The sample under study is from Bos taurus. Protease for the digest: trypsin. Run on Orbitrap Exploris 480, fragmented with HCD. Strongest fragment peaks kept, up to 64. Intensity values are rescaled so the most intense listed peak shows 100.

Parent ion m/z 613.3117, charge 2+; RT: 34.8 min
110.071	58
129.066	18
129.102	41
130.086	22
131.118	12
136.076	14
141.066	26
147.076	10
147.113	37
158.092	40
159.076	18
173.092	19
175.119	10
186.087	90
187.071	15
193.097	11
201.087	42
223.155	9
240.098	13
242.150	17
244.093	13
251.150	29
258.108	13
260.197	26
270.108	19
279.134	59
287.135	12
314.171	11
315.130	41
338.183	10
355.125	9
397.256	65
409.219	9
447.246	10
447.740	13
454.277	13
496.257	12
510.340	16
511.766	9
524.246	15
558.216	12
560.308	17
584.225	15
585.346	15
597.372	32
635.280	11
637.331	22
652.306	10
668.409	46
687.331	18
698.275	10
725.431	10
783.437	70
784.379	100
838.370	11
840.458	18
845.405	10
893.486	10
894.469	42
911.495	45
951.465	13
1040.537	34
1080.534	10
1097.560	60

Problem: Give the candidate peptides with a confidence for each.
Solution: [Carbamidomethyl]-AGEQDASIHLK - very likely

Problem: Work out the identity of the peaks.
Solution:
imm(H): 110.07
b1: 129.07
y1-18: 129.10
y1-17: 130.09
int(AS-18): 141.07
y1: 147.11
a2: 158.09
int(AS): 159.08
b2: 186.09
int(GE): 187.07
int(IH-28): 223.16
int(EQ-18): 240.10
int(QD): 244.09
int(IH): 251.15
int(EQ): 258.11
y2: 260.20
a3: 287.14
b3: 315.13
int(SIH): 338.18
y3: 397.26
int(ASIH): 409.22
y8-18^2+: 447.25
y8-17^2+: 447.74
y4: 510.34
y9-18^2+: 511.77
b5: 558.22
y5: 597.37
y6: 668.41
b7-18: 698.28
y7: 783.44
y8-18: 893.49
y8-17: 894.47
y8: 911.50
y9: 1040.54
y10-17: 1080.53
y10: 1097.56

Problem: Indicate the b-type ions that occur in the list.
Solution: b1, b2, b3 and b5.

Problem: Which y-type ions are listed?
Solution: y1, y2, y3, y4, y5, y6, y7, y8, y9 and y10.

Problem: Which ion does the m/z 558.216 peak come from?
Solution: m/z 558.216 is assigned as b5, that is, the first 5 residues (AGEQD), charge 1+.